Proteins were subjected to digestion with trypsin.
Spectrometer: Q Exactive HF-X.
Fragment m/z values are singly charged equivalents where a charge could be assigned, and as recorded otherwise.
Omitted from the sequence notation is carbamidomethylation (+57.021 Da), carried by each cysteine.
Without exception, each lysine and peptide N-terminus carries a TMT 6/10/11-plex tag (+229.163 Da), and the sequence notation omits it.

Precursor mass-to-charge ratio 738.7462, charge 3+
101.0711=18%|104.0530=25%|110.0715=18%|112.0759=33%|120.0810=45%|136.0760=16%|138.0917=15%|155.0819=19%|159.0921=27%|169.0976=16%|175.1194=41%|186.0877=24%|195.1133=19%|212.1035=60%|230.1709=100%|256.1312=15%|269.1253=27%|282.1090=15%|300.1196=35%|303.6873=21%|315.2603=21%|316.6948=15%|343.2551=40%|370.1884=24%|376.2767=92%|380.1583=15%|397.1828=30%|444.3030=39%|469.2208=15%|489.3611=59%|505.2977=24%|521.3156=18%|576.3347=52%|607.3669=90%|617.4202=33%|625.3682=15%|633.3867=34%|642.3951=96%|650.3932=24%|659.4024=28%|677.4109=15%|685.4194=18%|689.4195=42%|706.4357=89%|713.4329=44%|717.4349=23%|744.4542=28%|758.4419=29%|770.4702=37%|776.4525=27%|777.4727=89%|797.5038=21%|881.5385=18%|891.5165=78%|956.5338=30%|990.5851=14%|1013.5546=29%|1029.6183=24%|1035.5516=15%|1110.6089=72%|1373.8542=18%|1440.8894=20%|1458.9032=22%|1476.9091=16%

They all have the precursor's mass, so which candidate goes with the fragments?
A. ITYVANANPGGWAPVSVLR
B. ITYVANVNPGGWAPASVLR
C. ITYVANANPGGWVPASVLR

Answer: B, ITYVANVNPGGWAPASVLR. b and y ion matches: 7 for A, 13 for B and 8 for C.

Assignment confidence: confident, 99%
Peaks accounted for: 230.1709 is cleaved tag, 642.3951 is y6, 607.3669 is b3, 706.4357 is b4, 777.4727 is b5, 891.5165 is b6, 1110.6089 is y11, 212.1035 is internal-PGG, 713.4329 is y7, 175.1194 is y1, 343.2551 is b1, 444.3030 is b2, 956.5338 is y9, 1013.5546 is y10, 269.1253 is internal-NPG, 159.0921 is Imm-W, 315.2603 is a1, 136.0760 is Imm-Y, 469.2208 is internal-PGGWA, 256.1312 is internal-PAS, 625.3682 is y6-NH3, 990.5851 is b7